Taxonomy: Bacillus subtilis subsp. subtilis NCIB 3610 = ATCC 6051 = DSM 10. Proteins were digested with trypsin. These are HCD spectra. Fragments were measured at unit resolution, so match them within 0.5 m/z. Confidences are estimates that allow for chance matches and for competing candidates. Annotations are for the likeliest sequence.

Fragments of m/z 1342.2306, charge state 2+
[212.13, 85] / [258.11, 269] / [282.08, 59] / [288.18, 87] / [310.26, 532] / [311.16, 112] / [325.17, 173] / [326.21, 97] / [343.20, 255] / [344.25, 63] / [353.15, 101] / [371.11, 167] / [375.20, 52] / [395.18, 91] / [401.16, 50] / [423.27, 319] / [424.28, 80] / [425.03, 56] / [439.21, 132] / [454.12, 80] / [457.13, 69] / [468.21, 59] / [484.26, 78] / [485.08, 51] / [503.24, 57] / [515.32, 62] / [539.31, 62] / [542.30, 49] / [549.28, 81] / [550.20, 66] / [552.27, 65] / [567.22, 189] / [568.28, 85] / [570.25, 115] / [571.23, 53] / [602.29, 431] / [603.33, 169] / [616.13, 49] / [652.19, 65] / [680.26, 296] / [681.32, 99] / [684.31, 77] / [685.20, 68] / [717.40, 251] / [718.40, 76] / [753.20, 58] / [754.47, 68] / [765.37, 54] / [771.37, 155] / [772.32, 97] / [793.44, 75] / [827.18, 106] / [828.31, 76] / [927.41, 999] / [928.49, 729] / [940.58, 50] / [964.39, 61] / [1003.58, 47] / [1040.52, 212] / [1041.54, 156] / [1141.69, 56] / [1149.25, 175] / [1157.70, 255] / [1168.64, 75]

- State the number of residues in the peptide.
  Number of residues: 24.

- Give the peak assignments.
  - 288.18: y2 +IR
- 401.16: y3 +I
- 515.32: y4 +N
- 602.29: y5 +S
- 717.40: y6 +D
- 927.41: y8 +PI
- 1040.52: y9 +L
- 1168.64: y10 +Q
- 258.11: b3 +EAG
- 371.11: b4 +I
- 468.21: b5 +P
- 567.22: b6 +V
- 680.26: b7 +I
- 793.44: b8 +L
- 940.58: b9 +F
- 1141.69: b11 +NS
- 353.15: b4-H2O
- 549.28: b6-H2O
- 343.20: a4
- 539.31: a6
- 765.37: a8
- 568.28: b6 iso1
- 603.33: y5 iso1
- 681.32: b7 iso1
- 718.40: y6 iso1
- 928.49: y8 iso1
- 1041.54: y9 iso1

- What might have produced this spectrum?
  EAGIPVILFNSPYNQLPIDSNIIR
Probability correct: 99%

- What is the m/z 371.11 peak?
  The identity of the m/z 371.11 peak is b4: the first 4 residues (EAGI), charge 1+.